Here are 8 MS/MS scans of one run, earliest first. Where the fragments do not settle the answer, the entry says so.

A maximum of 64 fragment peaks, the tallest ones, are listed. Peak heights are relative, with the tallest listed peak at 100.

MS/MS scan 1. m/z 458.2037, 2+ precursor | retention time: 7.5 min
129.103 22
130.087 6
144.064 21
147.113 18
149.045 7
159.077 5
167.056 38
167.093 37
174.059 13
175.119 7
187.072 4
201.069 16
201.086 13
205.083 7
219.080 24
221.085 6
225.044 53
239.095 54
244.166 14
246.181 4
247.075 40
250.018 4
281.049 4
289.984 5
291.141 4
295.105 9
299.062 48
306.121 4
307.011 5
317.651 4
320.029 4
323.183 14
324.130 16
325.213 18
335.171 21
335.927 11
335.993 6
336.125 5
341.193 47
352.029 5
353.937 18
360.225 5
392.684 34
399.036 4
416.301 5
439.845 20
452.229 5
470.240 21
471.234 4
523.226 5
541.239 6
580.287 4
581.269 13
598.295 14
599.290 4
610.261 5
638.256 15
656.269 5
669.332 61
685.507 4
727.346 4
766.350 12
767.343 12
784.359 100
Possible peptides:
- MDAQEH(cam)K	fair, 75%
Ions assigned: y1 at 147.11, y2 at 341.19, y3 at 470.24, y4 at 598.30, y5 at 669.33, y5++ at 335.17, y6 at 784.36, y6++ at 392.68, b2 at 247.08, y1-H2O at 129.10, y1-NH3 at 130.09, y2-H2O at 323.18, y3-H2O at 452.23, y4-H2O at 580.29, y4-NH3 at 581.27, y4-NH3++ at 291.14, y6-H2O at 766.35, a2 at 219.08, internal DA-CO at 159.08, internal DA at 187.07, internal EH(cam)-H2O at 306.12, internal EH(cam) at 324.13, internal AQEH(cam) at 523.23

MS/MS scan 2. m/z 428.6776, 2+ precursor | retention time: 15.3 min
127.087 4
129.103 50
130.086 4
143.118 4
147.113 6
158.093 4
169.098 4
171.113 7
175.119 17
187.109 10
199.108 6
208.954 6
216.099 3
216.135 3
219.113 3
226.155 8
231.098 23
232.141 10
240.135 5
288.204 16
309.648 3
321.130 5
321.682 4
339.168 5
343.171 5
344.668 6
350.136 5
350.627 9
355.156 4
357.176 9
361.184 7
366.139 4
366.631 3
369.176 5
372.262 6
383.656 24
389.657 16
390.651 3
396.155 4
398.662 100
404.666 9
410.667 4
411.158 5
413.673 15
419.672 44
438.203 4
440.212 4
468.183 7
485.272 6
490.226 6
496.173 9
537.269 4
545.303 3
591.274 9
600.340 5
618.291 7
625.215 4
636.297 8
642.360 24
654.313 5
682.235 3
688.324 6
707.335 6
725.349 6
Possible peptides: none found

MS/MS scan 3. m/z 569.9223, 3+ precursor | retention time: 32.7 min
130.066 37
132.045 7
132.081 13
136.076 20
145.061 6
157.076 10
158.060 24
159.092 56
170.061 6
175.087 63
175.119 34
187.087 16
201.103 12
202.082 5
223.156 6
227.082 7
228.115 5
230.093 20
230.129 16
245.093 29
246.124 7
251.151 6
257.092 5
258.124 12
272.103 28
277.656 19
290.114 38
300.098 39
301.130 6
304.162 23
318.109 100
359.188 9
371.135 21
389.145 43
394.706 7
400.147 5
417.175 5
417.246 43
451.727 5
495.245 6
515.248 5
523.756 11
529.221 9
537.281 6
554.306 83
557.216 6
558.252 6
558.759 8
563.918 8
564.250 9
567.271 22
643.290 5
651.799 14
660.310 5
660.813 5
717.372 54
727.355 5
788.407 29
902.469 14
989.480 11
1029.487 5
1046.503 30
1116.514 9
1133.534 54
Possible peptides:
- W(ox)DAWSGSNAYHIER	tentative, 45%
Ions assigned: y1 at 175.12, y2 at 304.16, y3 at 417.25, y4 at 554.31, y4++ at 277.66, y5 at 717.37, y5++ at 359.19, y6 at 788.41, y6++ at 394.71, y7++ at 451.73, y8 at 989.48, y8++ at 495.25, y9 at 1046.50, y9++ at 523.76, y10 at 1133.53, y10++ at 567.27, y11++ at 660.31, b2 at 318.11, b3 at 389.15, y4-NH3 at 537.28, y10-NH3 at 1116.51, y10-NH3++ at 558.76, y11-NH3++ at 651.80, b2-H2O at 300.10, b3-H2O at 371.14, b4-H2O at 557.22, a1 at 175.09, a2 at 290.11, prec-H2O+++ at 563.92, prec-NH3+++ at 564.25, internal SG at 145.06, internal SN at 202.08, internal HI-CO at 223.16, internal AW-CO at 230.13, internal HI at 251.15, internal AW at 258.12, internal YH at 301.13, Imm-Y at 136.08, Imm-W at 159.09, y11++ isotope at 660.81

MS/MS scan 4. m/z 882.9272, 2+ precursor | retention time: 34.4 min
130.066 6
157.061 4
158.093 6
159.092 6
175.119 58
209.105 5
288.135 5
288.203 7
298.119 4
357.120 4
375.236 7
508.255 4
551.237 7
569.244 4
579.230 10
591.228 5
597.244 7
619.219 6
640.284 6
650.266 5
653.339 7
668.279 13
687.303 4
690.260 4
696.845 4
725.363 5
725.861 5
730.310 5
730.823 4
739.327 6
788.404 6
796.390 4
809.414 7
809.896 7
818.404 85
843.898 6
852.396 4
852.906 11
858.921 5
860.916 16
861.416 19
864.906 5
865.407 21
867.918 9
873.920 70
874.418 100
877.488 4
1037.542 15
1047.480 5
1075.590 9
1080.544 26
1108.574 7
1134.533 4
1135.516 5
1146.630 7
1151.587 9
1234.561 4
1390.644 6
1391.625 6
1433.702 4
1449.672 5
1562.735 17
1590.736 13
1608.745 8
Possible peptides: none found

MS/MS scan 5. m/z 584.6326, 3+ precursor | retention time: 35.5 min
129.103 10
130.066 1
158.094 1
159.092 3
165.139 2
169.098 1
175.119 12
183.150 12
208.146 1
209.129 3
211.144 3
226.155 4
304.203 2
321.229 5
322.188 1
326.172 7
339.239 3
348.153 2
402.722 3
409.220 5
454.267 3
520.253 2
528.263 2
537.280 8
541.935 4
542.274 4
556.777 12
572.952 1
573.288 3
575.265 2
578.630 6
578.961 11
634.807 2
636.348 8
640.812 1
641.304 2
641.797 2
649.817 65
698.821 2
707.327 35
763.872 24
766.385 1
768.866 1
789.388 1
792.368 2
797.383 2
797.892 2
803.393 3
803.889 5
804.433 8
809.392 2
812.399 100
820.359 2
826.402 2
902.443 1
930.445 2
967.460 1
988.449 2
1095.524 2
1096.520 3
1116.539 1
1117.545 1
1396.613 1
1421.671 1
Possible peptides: no peptide assigned

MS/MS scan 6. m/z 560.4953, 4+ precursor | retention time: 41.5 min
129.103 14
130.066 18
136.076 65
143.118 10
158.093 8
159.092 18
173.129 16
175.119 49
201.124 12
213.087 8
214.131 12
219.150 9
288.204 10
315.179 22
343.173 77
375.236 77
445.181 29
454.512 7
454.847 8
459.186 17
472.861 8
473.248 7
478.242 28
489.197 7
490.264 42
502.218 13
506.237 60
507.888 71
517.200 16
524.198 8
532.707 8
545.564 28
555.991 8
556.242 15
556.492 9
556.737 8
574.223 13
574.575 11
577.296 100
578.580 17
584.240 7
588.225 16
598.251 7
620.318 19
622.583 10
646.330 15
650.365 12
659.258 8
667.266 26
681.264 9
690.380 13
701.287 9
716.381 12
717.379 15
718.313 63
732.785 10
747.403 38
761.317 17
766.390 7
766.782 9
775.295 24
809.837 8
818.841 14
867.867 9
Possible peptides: unidentified

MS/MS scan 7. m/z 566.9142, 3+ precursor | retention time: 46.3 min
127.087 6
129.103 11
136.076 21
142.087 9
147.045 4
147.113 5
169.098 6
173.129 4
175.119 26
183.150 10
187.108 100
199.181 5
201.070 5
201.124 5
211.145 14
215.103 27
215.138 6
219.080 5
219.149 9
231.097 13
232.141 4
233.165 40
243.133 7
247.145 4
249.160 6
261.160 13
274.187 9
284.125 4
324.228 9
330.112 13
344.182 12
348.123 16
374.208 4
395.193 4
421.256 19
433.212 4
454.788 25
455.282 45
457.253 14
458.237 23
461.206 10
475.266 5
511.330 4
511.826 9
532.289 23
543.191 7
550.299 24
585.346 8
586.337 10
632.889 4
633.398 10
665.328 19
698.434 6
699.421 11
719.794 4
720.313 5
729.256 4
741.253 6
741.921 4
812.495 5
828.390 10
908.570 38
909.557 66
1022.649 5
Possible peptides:
- IFVEESIYDEFVR + an iron(III) ion in place of three protons (+52.911 Da) (site open)	good, 90%
Species: Homo sapiens
Ions assigned: y1 at 175.12, y2 at 274.19, y3 at 421.26, y4 at 550.30, y5 at 665.33, y6 at 828.39, y11++ at 719.79, b2 at 261.16, y4-H2O at 532.29, a2 at 233.17, Imm-Y at 136.08

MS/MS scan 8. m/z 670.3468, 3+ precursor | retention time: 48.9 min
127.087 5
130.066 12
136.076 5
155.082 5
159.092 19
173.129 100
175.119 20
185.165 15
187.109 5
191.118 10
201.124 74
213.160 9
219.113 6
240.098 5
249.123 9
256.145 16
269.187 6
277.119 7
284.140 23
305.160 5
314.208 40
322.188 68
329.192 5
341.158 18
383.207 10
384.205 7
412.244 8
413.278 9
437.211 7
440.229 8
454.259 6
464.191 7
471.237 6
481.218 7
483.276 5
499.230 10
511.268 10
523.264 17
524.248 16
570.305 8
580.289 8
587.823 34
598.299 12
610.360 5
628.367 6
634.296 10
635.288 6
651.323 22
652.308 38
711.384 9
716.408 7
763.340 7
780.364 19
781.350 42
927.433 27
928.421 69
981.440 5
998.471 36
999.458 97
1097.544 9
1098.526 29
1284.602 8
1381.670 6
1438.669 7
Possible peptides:
- SIIVSAGPWVAFEQSN(deam)FR	good, 90%
Modifications: deamidation on N16
Theoretical neutral mass: 2008.0054 Da
Mass error: +6.5 ppm
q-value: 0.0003
Species: Homo sapiens
Order not fixed by the main ion series: S1-I2, S5-A6
Ions assigned: y1 at 175.12, y2 at 322.19, y3 at 437.21, y3++ at 219.11, y4 at 524.25, y5 at 652.31, y6 at 781.35, y7 at 928.42, y8 at 999.46, y9 at 1098.53, y10 at 1284.60, y11 at 1381.67, y12 at 1438.67, b2 at 201.12, b3 at 314.21, b4 at 413.28, b7 at 628.37, y2-NH3 at 305.16, y5-H2O at 634.30, y5-NH3 at 635.29, y6-H2O at 763.34, y8-H2O at 981.44, b7-H2O at 610.36, a2 at 173.13, internal GP-CO at 127.09, internal GP at 155.08, internal IV-CO at 185.17, internal VS at 187.11, internal IV at 213.16, internal FE-CO at 249.12, internal PW-CO at 256.15, internal FE at 277.12, internal PW at 284.14, internal PWV at 383.21, internal GPWV at 440.23, Imm-W at 159.09

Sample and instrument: Source organism: Homo sapiens. Sample details: material: lens fiber cells; extract: urea-insoluble fraction. Cleaved with trypsin. Precursors were fragmented using HCD; instrument: Q Exactive.